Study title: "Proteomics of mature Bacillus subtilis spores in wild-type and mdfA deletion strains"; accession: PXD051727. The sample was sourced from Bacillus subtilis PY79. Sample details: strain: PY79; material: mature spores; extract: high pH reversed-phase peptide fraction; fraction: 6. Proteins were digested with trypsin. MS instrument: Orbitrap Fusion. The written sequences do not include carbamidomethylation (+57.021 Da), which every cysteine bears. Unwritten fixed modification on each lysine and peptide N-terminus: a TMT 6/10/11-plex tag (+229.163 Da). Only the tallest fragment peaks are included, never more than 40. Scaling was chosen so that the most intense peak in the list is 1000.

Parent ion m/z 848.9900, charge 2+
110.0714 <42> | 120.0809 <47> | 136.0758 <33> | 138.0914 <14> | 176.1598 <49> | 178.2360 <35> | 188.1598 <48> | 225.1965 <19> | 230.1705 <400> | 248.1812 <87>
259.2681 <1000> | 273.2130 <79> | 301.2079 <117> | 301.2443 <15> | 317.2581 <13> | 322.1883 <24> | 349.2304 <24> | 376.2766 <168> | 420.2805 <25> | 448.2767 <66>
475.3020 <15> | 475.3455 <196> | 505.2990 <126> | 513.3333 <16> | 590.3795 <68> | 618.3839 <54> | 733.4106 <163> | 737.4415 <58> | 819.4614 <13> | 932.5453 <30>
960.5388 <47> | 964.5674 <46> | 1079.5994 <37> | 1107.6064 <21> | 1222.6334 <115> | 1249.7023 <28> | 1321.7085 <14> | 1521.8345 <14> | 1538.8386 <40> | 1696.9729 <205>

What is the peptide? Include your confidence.
AFGIDNLFDVK
Estimated confidence: 0.99

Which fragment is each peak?
m/z 230.1705: whole tag
m/z 1696.9729: p
m/z 475.3455: y2
m/z 376.2766: y1
m/z 733.4106: b5
m/z 505.2990: b3
m/z 301.2079: b1
m/z 1222.6334: b9
m/z 273.2130: a1
m/z 448.2767: b2
m/z 737.4415: y4
m/z 618.3839: b4
m/z 960.5388: b7
m/z 120.0809: imm(F)
m/z 964.5674: y6
m/z 1079.5994: y7
m/z 932.5453: a7
m/z 1249.7023: y9
m/z 420.2805: a2
m/z 1107.6064: b8
m/z 1321.7085: b10

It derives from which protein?
Protein translocase subunit SecA (secA, P28366), residues 272 to 282.

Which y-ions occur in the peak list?
y1, y2, y4, y6, y7 and y9.

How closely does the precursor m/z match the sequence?
The computed m/z is 848.9874; the error is therefore +3.1 ppm.